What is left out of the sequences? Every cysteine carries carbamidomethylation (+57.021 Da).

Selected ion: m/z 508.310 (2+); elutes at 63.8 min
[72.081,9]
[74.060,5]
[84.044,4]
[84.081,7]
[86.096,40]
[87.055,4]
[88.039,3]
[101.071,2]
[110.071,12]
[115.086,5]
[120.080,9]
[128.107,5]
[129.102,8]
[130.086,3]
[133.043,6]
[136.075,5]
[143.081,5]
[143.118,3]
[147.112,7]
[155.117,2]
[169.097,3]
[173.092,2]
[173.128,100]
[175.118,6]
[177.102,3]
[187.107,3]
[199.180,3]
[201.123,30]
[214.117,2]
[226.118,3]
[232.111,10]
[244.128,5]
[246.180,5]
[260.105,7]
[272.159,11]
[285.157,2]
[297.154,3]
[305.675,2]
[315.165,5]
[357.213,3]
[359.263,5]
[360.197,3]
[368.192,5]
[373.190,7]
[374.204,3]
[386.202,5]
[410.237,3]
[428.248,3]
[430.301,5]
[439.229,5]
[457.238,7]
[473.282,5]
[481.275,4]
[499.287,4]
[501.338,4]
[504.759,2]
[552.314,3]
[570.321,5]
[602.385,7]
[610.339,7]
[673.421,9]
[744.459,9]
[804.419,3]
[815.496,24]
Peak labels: Imm-V 72.081, Imm-T 74.060, Imm-K-NH3 84.081, Imm-L/I 86.096, internal-AA-CO 115.086, y1-H2O 129.102, y1-NH3 130.086, internal-AA 143.081, y1 147.112, internal-AT 173.092, a2 173.128, b2 201.123, internal-AAA 214.117, internal-AAT-H2O 226.118, internal-AAT 244.128, y2 246.180, b3 272.159, internal-AAAT 315.165, internal-TAAL 357.213, y3 359.263, y4 430.301, y5 501.338, y6 602.385, y7 673.421, y8 744.459, y9 815.496
Rank 1: SIAAATAALVK
Confidence in the match: 99%
Modified residues: none
Elemental formula: C45H82N12O14
Bonds covered: 9 of 10
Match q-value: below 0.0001
Protein match: TLN (MEDL_3170, A0A8S3PY79)
Protein positions: 751-761
Residues the ladder does not order: S1-I2

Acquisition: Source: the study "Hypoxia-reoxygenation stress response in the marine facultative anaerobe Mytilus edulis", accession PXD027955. The sample analysed here came from Mytilus edulis. Sample conditions: material: digestive gland mitochondria; extract: phosphoprotein enrichment; treatment: normoxic control. Proteins were proteolysed with trypsin. Instrument | Q Exactive.